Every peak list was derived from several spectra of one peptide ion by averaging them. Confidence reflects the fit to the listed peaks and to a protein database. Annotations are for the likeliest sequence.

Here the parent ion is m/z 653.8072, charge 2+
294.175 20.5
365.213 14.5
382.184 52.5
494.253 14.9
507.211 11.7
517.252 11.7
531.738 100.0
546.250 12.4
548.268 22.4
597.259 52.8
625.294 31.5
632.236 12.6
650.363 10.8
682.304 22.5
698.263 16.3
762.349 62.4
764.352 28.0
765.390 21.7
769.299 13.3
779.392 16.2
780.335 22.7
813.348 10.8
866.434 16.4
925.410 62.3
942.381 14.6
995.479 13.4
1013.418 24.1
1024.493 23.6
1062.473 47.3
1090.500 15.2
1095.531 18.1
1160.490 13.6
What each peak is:
- y(2), 294.175
- y(3), 365.213
- y(4), 494.253
- y(5), 625.294
- y(6), 762.349
- y(7), 925.410
- y(8), 1062.473
- y(8)^2, 531.738
- y(9)^2, 597.259
- b(3), 382.184
- b(5), 682.304
- b(6), 813.348
- b(7), 942.381
- b(8), 1013.418
- b(8)^2, 507.211
- b(9), 1160.490
Leading candidate: IMHYHMEAFK
Reliability: 0.99
Modifications: none | Intensity explained: 67% | Bonds covered: 9 of 9 | Order not shown by the fragments: none

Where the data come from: The biological material was derived from Zea mays. Method used for fragmentation: CID.